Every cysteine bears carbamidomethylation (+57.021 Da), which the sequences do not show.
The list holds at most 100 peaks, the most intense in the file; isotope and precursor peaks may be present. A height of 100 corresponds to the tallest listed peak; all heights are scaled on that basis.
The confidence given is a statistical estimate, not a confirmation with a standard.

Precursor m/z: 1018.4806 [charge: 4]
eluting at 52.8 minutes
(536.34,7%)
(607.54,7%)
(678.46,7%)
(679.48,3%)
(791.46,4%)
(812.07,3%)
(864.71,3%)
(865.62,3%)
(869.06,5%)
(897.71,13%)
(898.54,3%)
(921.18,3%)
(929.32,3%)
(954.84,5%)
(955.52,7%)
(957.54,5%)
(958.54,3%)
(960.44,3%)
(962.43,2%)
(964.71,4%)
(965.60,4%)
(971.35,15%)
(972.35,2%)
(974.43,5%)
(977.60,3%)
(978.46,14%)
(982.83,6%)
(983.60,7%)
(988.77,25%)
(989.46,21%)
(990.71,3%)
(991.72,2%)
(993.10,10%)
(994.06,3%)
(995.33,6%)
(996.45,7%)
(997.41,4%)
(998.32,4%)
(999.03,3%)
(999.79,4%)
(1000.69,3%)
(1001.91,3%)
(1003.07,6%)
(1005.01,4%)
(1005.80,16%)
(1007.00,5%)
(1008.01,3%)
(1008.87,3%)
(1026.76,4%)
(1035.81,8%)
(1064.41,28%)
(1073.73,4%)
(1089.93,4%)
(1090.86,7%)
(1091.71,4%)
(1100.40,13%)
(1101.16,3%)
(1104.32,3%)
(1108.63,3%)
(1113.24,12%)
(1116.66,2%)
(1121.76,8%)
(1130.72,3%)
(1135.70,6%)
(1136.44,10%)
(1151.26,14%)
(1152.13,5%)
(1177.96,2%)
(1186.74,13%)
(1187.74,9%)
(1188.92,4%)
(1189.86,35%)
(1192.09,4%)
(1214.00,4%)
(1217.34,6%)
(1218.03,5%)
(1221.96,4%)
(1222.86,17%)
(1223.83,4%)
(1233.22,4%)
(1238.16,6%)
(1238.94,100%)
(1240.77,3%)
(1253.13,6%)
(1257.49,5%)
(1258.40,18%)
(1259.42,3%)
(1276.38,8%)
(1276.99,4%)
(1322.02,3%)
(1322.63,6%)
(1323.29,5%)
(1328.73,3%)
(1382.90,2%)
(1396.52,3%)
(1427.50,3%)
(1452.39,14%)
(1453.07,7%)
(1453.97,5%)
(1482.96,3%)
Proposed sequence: SGTIFDNFLITNDEAYAEEFGNETWGVTKAAEKQM(ox)K
Estimated probability: 0.98
Elemental formula: C180H268N44O62S | Theoretical neutral mass: 4069.8891 Da | Precursor error: +1.0 ppm | Intensity explained: 15% | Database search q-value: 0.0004 | Taxon: Mus musculus | Precursor neutral mass: 4069.893 Da | Order taken from the database: S1-D6, F8-I10, T11-A17, G21-K36
Fragment matches:
- 897.71: y16^2+
- 971.35: y17^2+
- 978.46: b9-NH3
- 988.77: y26^3+
- 1100.40: y19^2+
- 1108.63: b10
- 1113.24: y29^3+
- 1151.26: y30^3+

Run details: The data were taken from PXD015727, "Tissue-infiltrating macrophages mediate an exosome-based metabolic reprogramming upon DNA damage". Sample: Mus musculus. The study asks how persistent DNA damage in macrophages lacking the ERCC1-XPF repair endonuclease drives extracellular vesicle secretion and systemic metabolic changes. For proteomics, conditioned serum-free media from Ercc1-deficient (Er1F/-) and control (Er1F/+) bone marrow-derived macrophages were separated by SDS-PAGE. Each lane was cut into gel slices and analysed by label-free LC-MS/MS. Protein cleavage by trypsin. The measurements were made on LTQ Orbitrap. The fragment scans are low resolution (about ±0.5 m/z).